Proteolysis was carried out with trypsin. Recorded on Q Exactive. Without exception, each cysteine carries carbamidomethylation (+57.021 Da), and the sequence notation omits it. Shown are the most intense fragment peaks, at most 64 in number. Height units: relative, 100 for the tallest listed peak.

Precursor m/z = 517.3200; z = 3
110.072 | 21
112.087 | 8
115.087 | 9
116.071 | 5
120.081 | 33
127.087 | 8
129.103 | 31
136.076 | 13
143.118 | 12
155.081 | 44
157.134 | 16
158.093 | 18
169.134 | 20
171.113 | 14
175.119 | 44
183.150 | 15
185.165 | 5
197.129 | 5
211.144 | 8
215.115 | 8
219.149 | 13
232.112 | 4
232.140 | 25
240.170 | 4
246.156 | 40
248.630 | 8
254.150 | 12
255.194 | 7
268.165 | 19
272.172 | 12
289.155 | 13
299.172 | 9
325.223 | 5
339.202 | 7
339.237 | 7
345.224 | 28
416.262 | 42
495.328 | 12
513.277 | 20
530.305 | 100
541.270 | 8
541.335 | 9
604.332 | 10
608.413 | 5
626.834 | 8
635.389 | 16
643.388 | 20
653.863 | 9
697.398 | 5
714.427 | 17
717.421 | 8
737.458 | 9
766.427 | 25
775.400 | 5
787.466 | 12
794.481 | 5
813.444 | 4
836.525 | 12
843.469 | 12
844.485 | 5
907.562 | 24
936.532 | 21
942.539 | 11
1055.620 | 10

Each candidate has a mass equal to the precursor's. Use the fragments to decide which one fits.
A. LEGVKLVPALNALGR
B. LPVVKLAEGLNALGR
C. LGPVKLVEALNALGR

C = LGPVKLVEALNALGR.

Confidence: confident, 99%
Fragment matches:
112.087 → R-NH3 immonium
127.087 → internal-GP-CO
143.118 → a2
155.081 → internal-GP
158.093 → y1-NH3
169.134 → internal-PV-CO
171.113 → b2
175.119 → y1
197.129 → internal-PV
215.115 → y2-NH3
232.140 → y2
240.170 → a3
254.150 → internal-GPV
268.165 → b3
299.172 → internal-ALN
325.223 → internal-PVK
345.224 → y3
416.262 → y4
495.328 → b5
513.277 → y5-NH3
530.305 → y5
608.413 → b6
643.388 → y6
697.398 → y7-NH3
714.427 → y7
836.525 → b8
843.469 → y8
907.562 → b9
942.539 → y9
1055.620 → y10